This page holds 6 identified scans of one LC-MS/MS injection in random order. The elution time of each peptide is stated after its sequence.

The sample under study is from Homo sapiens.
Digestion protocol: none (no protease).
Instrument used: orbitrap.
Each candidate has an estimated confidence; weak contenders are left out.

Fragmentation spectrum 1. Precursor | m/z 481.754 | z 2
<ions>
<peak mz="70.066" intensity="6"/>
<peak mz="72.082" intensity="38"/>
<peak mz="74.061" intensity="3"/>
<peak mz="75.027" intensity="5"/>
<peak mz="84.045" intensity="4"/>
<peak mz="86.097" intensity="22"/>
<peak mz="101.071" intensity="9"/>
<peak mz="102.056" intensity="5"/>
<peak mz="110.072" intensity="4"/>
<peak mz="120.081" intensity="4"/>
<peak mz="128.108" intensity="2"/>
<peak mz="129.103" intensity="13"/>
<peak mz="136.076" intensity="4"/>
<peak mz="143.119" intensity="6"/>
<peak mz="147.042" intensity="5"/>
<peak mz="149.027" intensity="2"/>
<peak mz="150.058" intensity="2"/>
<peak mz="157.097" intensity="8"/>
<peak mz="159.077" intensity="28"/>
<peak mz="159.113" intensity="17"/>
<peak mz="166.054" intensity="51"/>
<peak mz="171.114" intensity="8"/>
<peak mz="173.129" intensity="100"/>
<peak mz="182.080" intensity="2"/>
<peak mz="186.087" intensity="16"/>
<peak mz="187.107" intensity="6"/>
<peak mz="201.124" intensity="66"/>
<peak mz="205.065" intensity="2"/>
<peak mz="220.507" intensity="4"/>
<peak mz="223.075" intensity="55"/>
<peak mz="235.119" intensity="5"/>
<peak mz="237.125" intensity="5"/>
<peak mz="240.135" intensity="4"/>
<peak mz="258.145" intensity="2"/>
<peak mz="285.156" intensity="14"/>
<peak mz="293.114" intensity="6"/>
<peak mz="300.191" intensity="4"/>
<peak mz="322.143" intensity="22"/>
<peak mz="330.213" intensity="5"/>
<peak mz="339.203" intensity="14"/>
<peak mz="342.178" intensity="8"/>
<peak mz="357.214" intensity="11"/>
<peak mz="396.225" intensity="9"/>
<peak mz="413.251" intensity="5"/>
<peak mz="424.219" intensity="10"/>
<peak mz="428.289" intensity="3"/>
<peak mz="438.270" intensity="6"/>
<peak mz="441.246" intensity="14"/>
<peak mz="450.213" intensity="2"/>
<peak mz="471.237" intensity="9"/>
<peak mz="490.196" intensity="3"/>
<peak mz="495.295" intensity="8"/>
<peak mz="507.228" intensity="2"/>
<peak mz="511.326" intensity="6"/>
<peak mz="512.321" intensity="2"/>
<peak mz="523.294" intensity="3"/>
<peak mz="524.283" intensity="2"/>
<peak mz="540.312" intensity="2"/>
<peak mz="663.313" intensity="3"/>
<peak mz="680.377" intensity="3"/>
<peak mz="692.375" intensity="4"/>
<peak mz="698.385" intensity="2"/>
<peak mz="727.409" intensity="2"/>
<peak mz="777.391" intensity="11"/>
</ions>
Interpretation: TVVGVGQVGM[Oxidation]
Conf.: confident, 99%
Also possible: none in contention
Labelled peaks: immonium V (72.082) | a1 (74.061) | immonium Q-NH3 (84.045) | immonium Q (101.071) | y1-CH4SO (102.056) | int VG-CO (129.103) | int VG (157.097) | y2-CH4SO (159.077) | y1 (166.054) | a2 (173.129) | int GQ (186.087) | b2 (201.124) | y2-H2O (205.065) | y2 (223.075) | y3-CH4SO (258.145) | int VGQ (285.156) | b3 (300.191) | y3 (322.143) | b4-H2O (339.203) | int GVGQ (342.178) | b4 (357.214) | b5-H2O (438.270) | y5-NH3 (490.196) | b6-H2O (495.295) | y5 (507.228) | y7 (663.313) | y8-CH4SO (698.385)
Retention time: 54.8 min

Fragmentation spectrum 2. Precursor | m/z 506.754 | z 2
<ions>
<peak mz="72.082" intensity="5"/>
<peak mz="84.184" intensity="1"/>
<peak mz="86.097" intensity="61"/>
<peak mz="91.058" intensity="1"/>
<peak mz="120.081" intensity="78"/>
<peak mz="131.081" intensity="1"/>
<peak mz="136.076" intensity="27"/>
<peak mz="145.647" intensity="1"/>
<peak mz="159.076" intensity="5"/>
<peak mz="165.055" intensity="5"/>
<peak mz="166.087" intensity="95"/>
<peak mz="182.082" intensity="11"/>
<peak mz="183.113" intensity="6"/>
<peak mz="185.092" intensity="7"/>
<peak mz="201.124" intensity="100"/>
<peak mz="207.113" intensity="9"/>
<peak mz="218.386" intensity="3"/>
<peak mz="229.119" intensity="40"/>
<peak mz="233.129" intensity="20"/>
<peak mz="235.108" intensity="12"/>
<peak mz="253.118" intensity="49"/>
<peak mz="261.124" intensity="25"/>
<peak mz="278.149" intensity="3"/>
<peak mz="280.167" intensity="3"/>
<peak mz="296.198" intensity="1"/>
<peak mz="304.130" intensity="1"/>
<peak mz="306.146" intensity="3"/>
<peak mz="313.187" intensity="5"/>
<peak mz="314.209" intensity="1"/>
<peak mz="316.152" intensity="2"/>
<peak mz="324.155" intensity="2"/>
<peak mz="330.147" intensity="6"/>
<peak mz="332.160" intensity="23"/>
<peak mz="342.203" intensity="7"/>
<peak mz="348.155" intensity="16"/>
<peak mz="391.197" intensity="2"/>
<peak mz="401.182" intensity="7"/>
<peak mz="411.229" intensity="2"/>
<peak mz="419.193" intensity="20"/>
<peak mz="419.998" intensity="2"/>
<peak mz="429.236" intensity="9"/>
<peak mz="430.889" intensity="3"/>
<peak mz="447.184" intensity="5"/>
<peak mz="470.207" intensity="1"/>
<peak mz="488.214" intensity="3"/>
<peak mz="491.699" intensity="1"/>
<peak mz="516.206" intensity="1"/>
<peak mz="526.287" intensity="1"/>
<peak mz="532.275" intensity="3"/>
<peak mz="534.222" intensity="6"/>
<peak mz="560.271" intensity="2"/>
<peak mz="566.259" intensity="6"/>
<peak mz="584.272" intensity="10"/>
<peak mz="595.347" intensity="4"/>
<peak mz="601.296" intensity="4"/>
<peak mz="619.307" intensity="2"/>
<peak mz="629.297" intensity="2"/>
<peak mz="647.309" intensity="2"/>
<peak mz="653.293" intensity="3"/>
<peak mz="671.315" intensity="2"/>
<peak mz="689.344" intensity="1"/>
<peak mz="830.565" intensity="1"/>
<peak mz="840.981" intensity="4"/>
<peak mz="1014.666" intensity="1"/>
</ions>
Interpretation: DLISPYASF
Conf.: confident, 99%
Also possible: none in contention
Labelled peaks: immonium L/I (86.097) | immonium F (120.081) | int AS-CO (131.081) | immonium Y (136.076) | int AS (159.076) | y1 (166.087) | int SP (185.092) | a2 (201.124) | b2 (229.119) | int PY-CO (233.129) | y2-H2O (235.108) | y2 (253.118) | int PY (261.124) | y3-H2O (306.146) | a3 (314.209) | y3 (324.155) | int SPY-H2O (330.147) | int PYA (332.160) | b3 (342.203) | int SPY (348.155) | b4-H2O (411.229) | int SPYA (419.193) | b4 (429.236) | b5 (526.287) | y5-H2O (566.259) | y5 (584.272) | y6-H2O (653.293) | b6 (689.344)
Retention time: 94.6 min

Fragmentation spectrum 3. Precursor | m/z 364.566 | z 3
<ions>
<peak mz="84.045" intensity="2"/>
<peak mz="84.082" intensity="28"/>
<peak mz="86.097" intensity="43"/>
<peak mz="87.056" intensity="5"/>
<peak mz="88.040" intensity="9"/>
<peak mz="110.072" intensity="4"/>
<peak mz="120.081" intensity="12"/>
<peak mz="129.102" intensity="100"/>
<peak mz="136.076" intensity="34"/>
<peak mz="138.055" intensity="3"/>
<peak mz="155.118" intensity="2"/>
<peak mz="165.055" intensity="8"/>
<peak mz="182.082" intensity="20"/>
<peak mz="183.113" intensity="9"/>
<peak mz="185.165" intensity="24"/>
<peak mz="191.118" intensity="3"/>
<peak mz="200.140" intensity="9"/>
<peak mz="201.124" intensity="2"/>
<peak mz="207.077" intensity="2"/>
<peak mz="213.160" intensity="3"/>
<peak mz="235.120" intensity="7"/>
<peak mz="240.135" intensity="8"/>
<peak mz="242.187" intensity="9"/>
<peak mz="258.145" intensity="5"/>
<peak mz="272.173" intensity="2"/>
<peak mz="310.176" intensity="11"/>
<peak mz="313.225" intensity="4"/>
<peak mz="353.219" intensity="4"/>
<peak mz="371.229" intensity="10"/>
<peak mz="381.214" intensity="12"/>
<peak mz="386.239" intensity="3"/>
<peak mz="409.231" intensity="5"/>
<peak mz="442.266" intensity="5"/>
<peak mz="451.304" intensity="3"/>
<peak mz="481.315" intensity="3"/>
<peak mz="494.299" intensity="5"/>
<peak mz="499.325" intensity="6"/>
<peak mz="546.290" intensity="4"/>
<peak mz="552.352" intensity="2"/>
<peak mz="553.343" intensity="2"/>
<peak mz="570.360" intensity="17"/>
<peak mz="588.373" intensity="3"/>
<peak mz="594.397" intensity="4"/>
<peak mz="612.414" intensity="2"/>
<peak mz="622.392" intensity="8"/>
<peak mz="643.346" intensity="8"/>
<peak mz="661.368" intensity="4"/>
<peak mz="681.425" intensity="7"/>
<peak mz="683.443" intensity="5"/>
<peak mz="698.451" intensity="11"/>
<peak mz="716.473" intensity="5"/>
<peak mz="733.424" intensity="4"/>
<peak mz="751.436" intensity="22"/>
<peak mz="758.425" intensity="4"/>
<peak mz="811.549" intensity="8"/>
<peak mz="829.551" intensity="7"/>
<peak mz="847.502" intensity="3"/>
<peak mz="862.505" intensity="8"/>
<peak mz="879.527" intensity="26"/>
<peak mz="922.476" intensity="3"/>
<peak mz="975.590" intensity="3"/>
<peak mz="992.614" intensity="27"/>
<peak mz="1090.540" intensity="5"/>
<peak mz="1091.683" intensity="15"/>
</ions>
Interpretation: VLKEKIAKY
Conf.: confident, 99%
Also possible: none in contention
Labelled peaks: immonium E-H2O (84.045) | immonium K-NH3 (84.082) | immonium L/I (86.097) | immonium Y (136.076) | y1 (182.082) | a2 (185.165) | b2 (213.160) | y2 (310.176) | int KIA (313.225) | int LKE-H2O (353.219) | int LKE (371.229) | y3 (381.214) | int KEK (386.239) | int EKIA (442.266) | y4 (494.299) | int LKEK (499.325) | y5 (622.392) | y6-H2O (733.424) | y6 (751.436) | y7-NH3 (862.505) | y7 (879.527) | y8-NH3 (975.590) | y8 (992.614) | precursor (1091.683)
Retention time: 32.6 min

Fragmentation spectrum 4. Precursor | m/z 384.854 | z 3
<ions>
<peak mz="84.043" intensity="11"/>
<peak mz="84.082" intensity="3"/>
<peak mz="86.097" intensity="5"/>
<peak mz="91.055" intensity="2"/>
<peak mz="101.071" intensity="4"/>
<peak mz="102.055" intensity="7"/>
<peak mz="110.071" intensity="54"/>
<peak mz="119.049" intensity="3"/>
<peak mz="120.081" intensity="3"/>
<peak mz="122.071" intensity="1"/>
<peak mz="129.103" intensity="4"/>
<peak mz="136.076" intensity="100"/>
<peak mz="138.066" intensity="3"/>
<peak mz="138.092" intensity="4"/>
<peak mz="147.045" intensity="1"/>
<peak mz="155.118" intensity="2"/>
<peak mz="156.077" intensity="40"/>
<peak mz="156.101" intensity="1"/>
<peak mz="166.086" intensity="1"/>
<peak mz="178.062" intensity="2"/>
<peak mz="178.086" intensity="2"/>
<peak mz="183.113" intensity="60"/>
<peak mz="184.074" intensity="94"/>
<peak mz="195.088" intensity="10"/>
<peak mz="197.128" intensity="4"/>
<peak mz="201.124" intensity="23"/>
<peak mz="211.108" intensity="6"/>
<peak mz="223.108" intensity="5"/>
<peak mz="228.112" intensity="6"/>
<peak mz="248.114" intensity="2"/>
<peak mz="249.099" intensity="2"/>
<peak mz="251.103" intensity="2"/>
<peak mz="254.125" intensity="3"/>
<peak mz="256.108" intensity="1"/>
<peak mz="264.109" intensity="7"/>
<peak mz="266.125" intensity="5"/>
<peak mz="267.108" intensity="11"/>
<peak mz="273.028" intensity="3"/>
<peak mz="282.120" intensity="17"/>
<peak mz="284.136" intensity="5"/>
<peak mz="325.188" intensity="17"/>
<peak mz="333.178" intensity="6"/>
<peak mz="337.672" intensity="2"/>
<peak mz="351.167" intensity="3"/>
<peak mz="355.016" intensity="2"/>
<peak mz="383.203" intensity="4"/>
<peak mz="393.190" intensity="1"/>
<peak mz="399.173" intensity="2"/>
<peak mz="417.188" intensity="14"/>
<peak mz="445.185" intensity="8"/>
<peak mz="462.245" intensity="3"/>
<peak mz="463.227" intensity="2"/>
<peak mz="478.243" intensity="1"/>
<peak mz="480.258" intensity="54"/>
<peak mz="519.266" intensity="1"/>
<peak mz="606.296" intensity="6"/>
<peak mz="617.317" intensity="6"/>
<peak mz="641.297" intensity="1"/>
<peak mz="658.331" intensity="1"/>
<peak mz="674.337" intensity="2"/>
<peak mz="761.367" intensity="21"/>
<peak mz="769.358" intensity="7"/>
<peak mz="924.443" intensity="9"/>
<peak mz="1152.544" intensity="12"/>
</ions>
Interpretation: EVYSGHPVQH
Conf.: confident, 99%
Also possible: none in contention
Labelled peaks: immonium E-H2O (84.043) | immonium Q (101.071) | a1 (102.055) | immonium H (110.071) | immonium Y (136.076) | y1-H2O (138.066) | y1 (156.077) | int GH (195.088) | int PV (197.128) | a2 (201.124) | b2-H2O (211.108) | int YS-CO (223.108) | int YS (251.103) | int SGH-H2O (264.109) | y2-H2O (266.125) | y2-NH3 (267.108) | int SGH (282.120) | y2 (284.136) | int PVQ (325.188) | y6++ (337.672) | y3 (383.203) | int YSGH (445.185) | y4-H2O (462.245) | y4-NH3 (463.227) | y4 (480.258) | y5 (617.317) | y6 (674.337) | y7 (761.367) | y8 (924.443) | precursor (1152.544)
Retention time: 26.2 min

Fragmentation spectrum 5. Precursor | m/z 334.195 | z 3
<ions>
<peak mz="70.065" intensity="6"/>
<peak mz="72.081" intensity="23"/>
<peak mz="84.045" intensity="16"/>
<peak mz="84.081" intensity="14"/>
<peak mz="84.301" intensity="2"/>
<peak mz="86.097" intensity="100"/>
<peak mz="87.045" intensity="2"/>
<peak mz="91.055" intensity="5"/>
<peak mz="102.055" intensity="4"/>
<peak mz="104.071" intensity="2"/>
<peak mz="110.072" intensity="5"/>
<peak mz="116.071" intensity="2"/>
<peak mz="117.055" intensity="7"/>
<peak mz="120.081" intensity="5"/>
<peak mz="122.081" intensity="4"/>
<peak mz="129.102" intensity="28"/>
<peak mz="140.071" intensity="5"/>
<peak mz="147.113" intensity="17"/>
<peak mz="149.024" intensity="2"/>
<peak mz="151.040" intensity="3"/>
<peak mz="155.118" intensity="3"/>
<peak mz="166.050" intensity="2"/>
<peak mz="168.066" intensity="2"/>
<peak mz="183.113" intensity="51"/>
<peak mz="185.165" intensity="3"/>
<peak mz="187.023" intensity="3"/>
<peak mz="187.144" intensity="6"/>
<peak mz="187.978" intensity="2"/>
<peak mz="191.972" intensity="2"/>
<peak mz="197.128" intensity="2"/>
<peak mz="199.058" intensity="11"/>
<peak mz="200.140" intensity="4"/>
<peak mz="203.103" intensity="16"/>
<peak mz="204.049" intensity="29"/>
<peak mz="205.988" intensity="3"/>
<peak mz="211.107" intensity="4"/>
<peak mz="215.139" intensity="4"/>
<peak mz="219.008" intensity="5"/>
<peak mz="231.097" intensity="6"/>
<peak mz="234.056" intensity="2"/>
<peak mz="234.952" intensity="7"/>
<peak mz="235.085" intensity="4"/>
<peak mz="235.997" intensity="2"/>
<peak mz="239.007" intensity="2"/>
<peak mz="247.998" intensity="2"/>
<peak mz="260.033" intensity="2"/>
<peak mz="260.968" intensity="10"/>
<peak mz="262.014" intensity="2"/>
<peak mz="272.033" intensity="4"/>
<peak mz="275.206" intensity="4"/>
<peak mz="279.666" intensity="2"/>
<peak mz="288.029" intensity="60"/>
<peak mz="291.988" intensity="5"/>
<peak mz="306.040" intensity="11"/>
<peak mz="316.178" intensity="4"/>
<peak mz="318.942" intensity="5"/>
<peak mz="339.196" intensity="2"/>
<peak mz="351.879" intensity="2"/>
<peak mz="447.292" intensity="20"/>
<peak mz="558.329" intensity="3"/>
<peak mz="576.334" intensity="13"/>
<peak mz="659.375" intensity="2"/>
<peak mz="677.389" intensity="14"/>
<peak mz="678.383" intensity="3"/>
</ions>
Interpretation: [Gln->pyro-Glu]-QVITETAKK
Conf.: confident, 99%
Also possible: none in contention
Labelled peaks: immonium V (72.081) | a1 (84.045) | immonium K-NH3 (84.081) | immonium L/I (86.097) | immonium E (102.055) | y1-H2O (129.102) | y1 (147.113) | a2 (183.113) | int IT-CO (187.144) | int IT-H2O (197.128) | int AK (200.140) | int TE-CO (203.103) | b2 (211.107) | int IT (215.139) | int TE (231.097) | y2 (275.206) | y5-H2O++ (279.666) | y6++ (339.196) | y4 (447.292) | y5-H2O (558.329) | y5 (576.334) | y6-H2O (659.375) | y6 (677.389)
Retention time: 23.8 min

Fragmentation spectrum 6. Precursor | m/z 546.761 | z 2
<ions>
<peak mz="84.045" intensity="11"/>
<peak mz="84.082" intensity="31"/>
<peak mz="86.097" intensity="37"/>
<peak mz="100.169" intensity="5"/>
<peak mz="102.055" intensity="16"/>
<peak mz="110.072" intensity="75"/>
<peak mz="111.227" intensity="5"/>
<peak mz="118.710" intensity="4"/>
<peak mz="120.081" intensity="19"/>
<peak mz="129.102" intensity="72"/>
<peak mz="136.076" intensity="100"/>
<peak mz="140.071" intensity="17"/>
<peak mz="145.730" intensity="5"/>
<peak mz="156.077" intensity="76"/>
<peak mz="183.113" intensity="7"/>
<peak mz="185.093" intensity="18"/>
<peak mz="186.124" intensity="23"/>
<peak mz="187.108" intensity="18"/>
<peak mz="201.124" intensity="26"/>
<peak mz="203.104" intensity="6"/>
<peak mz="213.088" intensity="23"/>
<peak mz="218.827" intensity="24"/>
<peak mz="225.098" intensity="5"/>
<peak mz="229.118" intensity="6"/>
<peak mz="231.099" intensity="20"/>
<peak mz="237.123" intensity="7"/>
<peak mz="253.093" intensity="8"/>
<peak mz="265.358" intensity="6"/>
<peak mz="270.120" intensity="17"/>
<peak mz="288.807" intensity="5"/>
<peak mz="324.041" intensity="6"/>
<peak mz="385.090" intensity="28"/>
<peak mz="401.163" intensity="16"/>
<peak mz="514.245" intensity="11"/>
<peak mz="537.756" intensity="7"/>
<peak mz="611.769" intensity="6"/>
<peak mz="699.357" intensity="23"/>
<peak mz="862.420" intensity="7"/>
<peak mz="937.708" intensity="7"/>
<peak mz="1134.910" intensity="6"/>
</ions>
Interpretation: ETYGKIMNH
Conf.: confident, 99%
Also possible: none in contention
Labelled peaks: immonium E-H2O (84.045) | immonium K-NH3 (84.082) | immonium L/I (86.097) | a1 (102.055) | immonium H (110.072) | immonium Y (136.076) | y1 (156.077) | int GK (186.124) | a2 (203.104) | b2-H2O (213.088) | b2 (231.099) | y2-NH3 (253.093) | y2 (270.120) | y3 (401.163) | y4 (514.245) | precursor-H2O++ (537.756) | y6 (699.357) | y7 (862.420)
Retention time: 35.7 min